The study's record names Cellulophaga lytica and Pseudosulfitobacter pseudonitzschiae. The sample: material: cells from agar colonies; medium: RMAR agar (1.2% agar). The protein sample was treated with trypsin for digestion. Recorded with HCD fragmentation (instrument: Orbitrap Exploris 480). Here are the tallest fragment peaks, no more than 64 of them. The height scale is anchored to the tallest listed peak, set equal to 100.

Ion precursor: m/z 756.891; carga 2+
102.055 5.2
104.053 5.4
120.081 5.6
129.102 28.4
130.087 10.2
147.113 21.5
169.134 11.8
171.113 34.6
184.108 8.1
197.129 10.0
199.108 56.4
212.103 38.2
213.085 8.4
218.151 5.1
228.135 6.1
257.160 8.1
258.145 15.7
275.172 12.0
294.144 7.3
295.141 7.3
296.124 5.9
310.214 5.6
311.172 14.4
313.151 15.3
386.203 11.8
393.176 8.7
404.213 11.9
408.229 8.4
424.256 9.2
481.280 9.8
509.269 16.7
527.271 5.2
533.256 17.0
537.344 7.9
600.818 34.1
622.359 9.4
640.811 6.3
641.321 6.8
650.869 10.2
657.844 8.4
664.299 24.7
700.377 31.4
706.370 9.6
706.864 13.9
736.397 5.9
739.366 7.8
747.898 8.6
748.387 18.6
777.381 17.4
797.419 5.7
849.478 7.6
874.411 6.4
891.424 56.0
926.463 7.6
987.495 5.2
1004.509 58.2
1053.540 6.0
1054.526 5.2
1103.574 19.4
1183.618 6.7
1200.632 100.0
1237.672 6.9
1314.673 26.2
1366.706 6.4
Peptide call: TPNPVINLMEEQK
How sure: 99%
Mods: none
Formula: C65H109N17O22S
Calculated monoisotopic mass: 1511.7654 Da
Share of listed intensity explained: 80%
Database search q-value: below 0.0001
Protein's organism: Cellulophaga lytica
Peak labels:
102.06,imm(E)
104.05,imm(M)
129.10,y1-H2O
130.09,y1-NH3
147.11,y1
169.13,int PV-CO
171.11,a2
184.11,int PN-CO
197.13,int PV
199.11,b2
212.10,int PN
228.14,int IN
257.16,y2-H2O
258.15,y2-NH3
275.17,y2
295.14,b3-H2O
296.12,b3-NH3
310.21,int PVI
311.17,int NPV
313.15,b3
386.20,y3-H2O
393.18,b4-NH3
404.21,y3
424.26,int NPVI
481.28,a5
509.27,b5
533.26,y4
537.34,int PVINL
600.82,y10^2+
622.36,b6
657.84,y11^2+
664.30,y5
706.37,y12^2+
736.40,b7
777.38,y6
849.48,b8
891.42,y7
1004.51,y8
1103.57,y9
1200.63,y10
1314.67,y11